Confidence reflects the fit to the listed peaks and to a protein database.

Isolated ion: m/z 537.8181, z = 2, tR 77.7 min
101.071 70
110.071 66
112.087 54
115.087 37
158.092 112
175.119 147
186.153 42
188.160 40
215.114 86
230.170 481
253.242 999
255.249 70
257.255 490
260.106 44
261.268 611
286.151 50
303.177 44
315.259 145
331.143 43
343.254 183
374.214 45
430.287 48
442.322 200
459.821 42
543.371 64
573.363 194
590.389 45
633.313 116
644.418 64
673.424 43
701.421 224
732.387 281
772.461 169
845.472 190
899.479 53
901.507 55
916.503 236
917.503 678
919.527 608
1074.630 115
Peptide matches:
1. [TMT6plex]-LVMQAAGR (high)
Precursor mass error: -0.2 ppm; Cleavages seen: 6 of 7; Taxon: Mytilus galloprovincialis; Order taken from the database: A6-G7
Interpreted peaks: 175.12 -> y(1) | 303.18 -> y(3) | 374.21 -> y(4) | 633.31 -> y(6) | 732.39 -> y(7) | 343.25 -> b(1) | 442.32 -> b(2) | 573.36 -> b(3) | 701.42 -> b(4) | 772.46 -> b(5) | 158.09 -> y(1)-NH3 | 215.11 -> y(2)-NH3 | 286.15 -> y(3)-NH3 | 315.26 -> a(1) | 673.42 -> a(4) | 1074.63 -> precursor | 331.14 -> int MQA | 101.07 -> imm(Q) | 112.09 -> imm(R-NH3) | 230.17 -> tag ion

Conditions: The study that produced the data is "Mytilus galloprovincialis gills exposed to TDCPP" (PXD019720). Organism: Mytilus galloprovincialis. Gill proteins extracted in urea/thiourea/CHAPS, pooled (4 gills), acetone-precipitated, reduced, alkylated, trypsin-digested, TMT6plex-labelled, high-pH reversed-phase fractionated (8 fractions); nanoLC-MS/MS on an LTQ Orbitrap Elite. For digestion, trypsin was used. Run on LTQ Orbitrap Elite.